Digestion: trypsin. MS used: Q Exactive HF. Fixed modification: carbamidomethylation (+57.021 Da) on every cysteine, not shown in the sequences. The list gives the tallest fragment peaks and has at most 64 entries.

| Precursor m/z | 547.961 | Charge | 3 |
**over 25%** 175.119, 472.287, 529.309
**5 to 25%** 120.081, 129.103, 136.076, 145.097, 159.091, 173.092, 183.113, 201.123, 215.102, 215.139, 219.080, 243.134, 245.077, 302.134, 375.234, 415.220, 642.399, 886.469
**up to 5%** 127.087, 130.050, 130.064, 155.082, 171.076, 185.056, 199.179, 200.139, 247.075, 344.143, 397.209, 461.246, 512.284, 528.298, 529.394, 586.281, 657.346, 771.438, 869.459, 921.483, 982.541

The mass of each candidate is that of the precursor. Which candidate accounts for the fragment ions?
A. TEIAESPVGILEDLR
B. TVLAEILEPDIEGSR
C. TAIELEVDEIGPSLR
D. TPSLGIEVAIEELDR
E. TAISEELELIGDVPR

Candidate C. Counting the matched b and y ions gives 2 for A, 2 for B, 11 for C, 1 for D and 2 for E.

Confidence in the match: 0.99
Assigned peaks:
- 529.309: y5
- 472.287: y4
- 175.119: y1
- 145.097: a2
- 642.399: y6
- 201.123: int. SL
- 243.134: int. IE
- 173.092: b2
- 245.077: int. DE
- 415.220: b4
- 215.139: int. IE-CO
- 183.113: int. SL-H2O
- 375.234: y3
- 886.469: y8
- 215.102: int. VD
- 344.143: int. EVD
- 771.438: y7
- 528.298: b5
- 512.284: y5-NH3
- 397.209: b4-H2O
- 657.346: b6
- 155.082: b2-H2O